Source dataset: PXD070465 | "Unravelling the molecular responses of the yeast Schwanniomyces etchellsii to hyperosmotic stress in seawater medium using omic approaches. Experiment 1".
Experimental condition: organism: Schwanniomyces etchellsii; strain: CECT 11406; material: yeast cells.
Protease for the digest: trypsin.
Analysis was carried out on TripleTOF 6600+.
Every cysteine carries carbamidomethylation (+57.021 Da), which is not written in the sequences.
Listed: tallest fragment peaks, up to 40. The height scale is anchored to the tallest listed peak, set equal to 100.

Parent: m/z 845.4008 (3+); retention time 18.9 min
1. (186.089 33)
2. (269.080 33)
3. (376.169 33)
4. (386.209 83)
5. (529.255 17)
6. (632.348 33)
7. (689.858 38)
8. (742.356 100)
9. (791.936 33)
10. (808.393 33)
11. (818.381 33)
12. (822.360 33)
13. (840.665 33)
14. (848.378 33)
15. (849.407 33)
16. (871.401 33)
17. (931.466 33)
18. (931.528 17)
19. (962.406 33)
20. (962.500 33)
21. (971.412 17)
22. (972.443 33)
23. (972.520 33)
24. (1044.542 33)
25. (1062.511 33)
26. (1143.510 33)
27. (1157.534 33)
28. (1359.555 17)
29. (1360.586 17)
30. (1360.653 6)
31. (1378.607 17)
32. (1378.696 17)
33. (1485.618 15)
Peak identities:
| m/z | ion |
|---|---|
| 376.169 | internal MIM |
| 386.209 | y3 |
| 632.348 | b6 |
| 742.356 | y6 |
| 871.401 | y7 |
| 931.466 | b9 |
| 972.443 | y8 |
| 1044.542 | b10 |
| 1157.534 | y10 |
| 1359.555 | y12 |
| 1360.653 | b13-NH3 |
Peptide: IGPLNHPAMIMDSNATENQNPNR (very likely, 90%)
Mods: none
Molecular formula: C104H168N34O36S2
Mass error: +0.2 ppm
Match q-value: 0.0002
Measured neutral mass: 2533.181 Da
Residues the ladder does not order: I1-H6, P7-M9, D12-S13, N14-A15, N18-N20, P21-R23